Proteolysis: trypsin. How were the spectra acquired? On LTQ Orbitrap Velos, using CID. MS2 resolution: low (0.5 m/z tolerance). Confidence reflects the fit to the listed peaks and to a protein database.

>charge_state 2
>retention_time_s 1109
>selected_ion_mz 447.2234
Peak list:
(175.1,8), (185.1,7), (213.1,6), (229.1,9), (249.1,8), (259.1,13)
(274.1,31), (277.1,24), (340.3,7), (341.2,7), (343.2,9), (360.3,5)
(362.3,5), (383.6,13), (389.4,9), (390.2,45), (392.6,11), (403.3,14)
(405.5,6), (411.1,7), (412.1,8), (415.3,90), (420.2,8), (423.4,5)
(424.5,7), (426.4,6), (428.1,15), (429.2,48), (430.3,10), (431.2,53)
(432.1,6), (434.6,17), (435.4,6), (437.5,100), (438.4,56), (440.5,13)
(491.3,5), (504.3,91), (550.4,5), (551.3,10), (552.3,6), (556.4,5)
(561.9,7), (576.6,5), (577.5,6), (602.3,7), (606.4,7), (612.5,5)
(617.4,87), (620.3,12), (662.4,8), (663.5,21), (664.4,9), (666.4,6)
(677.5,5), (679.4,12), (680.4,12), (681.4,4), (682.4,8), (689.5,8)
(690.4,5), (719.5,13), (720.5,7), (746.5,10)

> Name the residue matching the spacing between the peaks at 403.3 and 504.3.
The gap comes to 101.0. The residue that fits is threonine (T), residue mass 101.0.

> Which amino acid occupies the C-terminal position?
R = arginine.

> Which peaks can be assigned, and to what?
y(1)	175.1
a(2)	249.1
b(2)-H2O	259.1
y(2)	274.1
b(2)	277.1
a(3)	362.3
b(3)	390.2
y(3)	403.3
b(4)	491.3
y(4)	504.3
b(5)-H2O	602.3
y(5)	617.4
b(5)	620.3
b(6)	719.5
b(6) iso1	720.5
y(6)	746.5

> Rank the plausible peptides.
M(ox)EITEVR (confident)